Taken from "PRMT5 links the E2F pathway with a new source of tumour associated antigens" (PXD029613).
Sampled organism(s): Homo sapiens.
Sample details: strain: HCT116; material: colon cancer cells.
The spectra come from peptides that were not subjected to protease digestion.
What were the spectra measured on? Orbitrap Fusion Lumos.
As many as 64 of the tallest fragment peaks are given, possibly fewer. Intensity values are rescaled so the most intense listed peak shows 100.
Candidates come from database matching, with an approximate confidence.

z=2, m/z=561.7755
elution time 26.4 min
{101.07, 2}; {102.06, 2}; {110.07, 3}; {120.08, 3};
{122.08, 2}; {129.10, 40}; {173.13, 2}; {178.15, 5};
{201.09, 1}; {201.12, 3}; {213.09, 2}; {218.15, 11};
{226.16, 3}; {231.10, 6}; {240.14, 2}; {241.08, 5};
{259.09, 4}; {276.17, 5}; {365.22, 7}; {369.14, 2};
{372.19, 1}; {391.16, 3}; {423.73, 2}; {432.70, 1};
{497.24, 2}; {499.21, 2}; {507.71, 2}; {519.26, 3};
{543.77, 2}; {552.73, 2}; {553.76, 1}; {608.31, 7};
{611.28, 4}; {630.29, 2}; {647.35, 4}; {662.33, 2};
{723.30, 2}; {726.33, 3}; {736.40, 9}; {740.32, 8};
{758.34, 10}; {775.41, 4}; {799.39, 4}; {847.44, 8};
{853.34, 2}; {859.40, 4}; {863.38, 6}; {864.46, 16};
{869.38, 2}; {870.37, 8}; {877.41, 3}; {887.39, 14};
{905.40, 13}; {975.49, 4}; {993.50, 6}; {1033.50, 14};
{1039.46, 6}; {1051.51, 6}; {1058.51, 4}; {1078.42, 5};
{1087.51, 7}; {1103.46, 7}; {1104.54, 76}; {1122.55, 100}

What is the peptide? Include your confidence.
EEQKNEFKA (99%)

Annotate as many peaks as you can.
1122.55: p, 864.46: y7, 887.39: b7-18, 1033.50: b8, 905.40: b7, 218.15: y2, 758.34: b6, 736.40: y6, 847.44: y7-17, 740.32: b6-18, 365.22: y3, 608.31: y5, 231.10: a2, 993.50: y8, 241.08: b2-18, 259.09: b2, 975.49: y8-18, 611.28: b5-18, 120.08: imm. F, 519.26: int. KNEF, 201.12: y2-17, 877.41: a7, 391.16: int. NEF, 369.14: b3-18, 102.06: a1, 101.07: imm. Q, 497.24: b4-18, 423.73: y7-18^2, 372.19: int. KNE

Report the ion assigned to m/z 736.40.
The ion at m/z 736.40 is y6, corresponding to the last 6 residues (KNEFKA), charge 1+.

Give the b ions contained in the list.
b2, b6, b7 and b8.

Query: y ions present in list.
y2, y3, y5, y6, y7 and y8.

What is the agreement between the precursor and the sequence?
The calculated m/z equals 561.7749; accordingly, the error equals +1.0 ppm.